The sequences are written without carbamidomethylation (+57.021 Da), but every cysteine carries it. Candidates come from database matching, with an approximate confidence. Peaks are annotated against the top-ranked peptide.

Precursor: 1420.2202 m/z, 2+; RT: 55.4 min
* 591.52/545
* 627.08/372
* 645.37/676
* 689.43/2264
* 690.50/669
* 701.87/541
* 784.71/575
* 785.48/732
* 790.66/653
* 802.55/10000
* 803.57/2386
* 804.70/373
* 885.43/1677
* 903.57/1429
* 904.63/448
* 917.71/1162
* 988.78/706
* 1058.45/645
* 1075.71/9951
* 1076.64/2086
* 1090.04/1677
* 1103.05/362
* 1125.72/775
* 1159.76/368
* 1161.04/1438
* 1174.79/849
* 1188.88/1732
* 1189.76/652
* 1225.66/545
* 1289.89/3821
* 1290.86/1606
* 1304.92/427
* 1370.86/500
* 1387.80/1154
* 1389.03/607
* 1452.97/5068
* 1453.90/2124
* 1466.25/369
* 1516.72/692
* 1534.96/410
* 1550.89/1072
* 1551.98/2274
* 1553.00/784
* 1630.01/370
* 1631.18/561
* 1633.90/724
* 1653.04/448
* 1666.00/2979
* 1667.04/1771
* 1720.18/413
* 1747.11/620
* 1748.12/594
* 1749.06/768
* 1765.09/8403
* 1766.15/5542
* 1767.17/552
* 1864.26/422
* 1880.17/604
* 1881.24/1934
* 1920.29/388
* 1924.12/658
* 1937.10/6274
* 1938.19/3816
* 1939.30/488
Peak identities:
689.43 y6
802.55 y7
917.71 y8
988.78 y9
1075.71 y10
1188.88 y11
1289.89 y12
1452.97 y13
1551.98 y14
1666.00 y15
1765.09 y16
1880.17 y17
1937.10 y18
1090.04 y20++
1161.04 y22++
591.52 b5
790.66 b7
903.57 b8
1174.79 b11
1387.80 b13
1550.89 b14
784.71 y7-H2O
1534.96 y14-NH3
645.37 b6-NH3
1370.86 b13-NH3
1633.90 b15-H2O
690.50 y6 13C
803.57 y7 13C
904.63 b8 13C
1076.64 y10 13C
1189.76 y11 13C
1290.86 y12 13C
1453.90 y13 13C
1553.00 y14 13C
1667.04 y15 13C
1766.15 y16 13C
1938.19 y18 13C
Putative IDs:
#1 FNEEAAKLGDVNVYTISADLPFAQAR: almost certain
Mods: none
Elemental formula: C127H195N33O41
Theoretical neutral mass: 2838.4188 Da
Intensity explained: 84%
Bond coverage: 17 of 25
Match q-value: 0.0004
Taxon: Bacillus subtilis

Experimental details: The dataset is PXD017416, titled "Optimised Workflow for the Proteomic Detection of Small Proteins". This sample is of Bacillus subtilis subsp. subtilis str. 168 origin. Enzyme: trypsin. These are CID spectra. Fragment masses are of low resolution, good to about 0.5 m/z.